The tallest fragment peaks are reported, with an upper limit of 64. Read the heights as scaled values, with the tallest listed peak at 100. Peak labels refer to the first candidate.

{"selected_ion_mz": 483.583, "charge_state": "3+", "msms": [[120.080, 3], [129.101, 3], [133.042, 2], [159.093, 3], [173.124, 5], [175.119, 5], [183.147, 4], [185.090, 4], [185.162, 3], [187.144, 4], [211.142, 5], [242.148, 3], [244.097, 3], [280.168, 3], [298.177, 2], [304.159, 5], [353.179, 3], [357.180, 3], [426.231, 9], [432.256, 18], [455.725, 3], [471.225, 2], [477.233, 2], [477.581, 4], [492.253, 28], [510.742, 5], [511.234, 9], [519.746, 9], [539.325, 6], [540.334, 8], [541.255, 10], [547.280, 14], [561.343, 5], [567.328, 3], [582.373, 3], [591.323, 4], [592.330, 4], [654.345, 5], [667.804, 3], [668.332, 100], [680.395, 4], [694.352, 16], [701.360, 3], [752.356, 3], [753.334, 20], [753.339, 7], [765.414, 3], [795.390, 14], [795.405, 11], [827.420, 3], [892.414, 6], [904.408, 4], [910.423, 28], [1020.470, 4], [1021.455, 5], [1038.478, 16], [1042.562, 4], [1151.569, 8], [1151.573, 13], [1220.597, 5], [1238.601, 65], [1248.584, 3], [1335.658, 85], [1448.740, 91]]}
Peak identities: y_1 = 175.119 | y_2 = 304.159 | y_3 = 432.256 | y_4 = 547.280 | y_5 = 694.352 | y_6 = 795.405 | y_7 = 910.423 | y_7++ = 455.725 | y_8 = 1038.478 | y_8++ = 519.746 | y_9 = 1151.569 | y_10 = 1238.601 | y_11 = 1335.658 | y_11++ = 668.332 | b_2 = 211.142 | b_3 = 298.177 | b_5 = 539.325 | b_6 = 654.345 | y_7-H2O = 892.414 | y_8-H2O = 1020.470 | y_8-NH3 = 1021.455 | y_8-H2O++ = 510.742 | y_8-NH3++ = 511.234 | y_10-H2O = 1220.597 | b_3-H2O = 280.168 | a_2 = 183.147 | p-H2O+++ = 477.581 | p = 1448.740 | int(PS) = 185.090 | int(LQ) = 242.148 | int(LQD) = 357.180 | Imm-F = 120.080
Call: IPSLQDTFDKER
Assignment confidence: confident, 99%
Modified residues: none | Molecular formula: C63H101N17O22 | Intensity explained: 74%

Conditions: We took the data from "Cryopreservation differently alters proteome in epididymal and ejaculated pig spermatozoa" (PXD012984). Biological source: Sus scrofa domesticus. Conditions of this sample: material: spermatozoa. Enzyme: trypsin. Recorded on TripleTOF 5600.